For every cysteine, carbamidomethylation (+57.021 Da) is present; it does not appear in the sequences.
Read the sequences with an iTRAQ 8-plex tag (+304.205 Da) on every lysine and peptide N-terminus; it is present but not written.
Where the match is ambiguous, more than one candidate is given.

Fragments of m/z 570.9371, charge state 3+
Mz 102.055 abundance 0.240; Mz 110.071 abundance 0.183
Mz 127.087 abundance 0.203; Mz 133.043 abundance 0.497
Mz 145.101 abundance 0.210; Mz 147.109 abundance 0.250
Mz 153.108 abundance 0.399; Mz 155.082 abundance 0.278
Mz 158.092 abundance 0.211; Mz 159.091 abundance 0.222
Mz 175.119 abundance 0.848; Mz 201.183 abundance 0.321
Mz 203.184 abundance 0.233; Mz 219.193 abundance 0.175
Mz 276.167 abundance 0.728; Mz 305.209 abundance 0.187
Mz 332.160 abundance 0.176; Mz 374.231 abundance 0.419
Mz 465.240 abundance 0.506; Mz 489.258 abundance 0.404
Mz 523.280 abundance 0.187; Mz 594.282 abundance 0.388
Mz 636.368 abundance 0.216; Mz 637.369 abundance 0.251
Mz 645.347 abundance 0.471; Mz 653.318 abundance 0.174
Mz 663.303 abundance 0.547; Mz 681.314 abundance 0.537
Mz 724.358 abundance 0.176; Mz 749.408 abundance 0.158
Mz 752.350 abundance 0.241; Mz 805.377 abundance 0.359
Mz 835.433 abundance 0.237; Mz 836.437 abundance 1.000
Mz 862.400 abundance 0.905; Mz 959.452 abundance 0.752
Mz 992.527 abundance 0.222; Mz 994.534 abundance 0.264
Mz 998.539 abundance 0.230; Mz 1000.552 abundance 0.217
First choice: CESAPGCGVWQR [0.99]
Modifications: only the fixed ones
Error: -1.5 ppm
Matched intensity: 56%
Backbone bonds with an ion: 9 of 11
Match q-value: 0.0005
Observed mass: 1709.789 Da
Residues whose order the peaks leave open: G8-V9, W10-Q11
Assignments: 175.119 -> y1, 489.258 -> y3, 645.347 -> y5, 805.377 -> y6, 862.400 -> y7, 959.452 -> y8, 465.240 -> b1, 594.282 -> b2, 681.314 -> b3, 752.350 -> b4, 158.092 -> y1-NH3, 663.303 -> b3-H2O, 653.318 -> a3, 724.358 -> a4, 127.087 -> internal PG-CO, 155.082 -> internal PG, 102.055 -> immonium E, 133.043 -> immonium C(cam), 159.091 -> immonium W

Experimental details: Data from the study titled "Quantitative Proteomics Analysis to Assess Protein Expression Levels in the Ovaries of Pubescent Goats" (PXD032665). organism=Capra hircus. Experimental condition: strain: Anhui white goat; material: ovary; itraq mix: prepubertal and pubertal ovaries. Cleaved with trypsin. MS used: Q Exactive HF.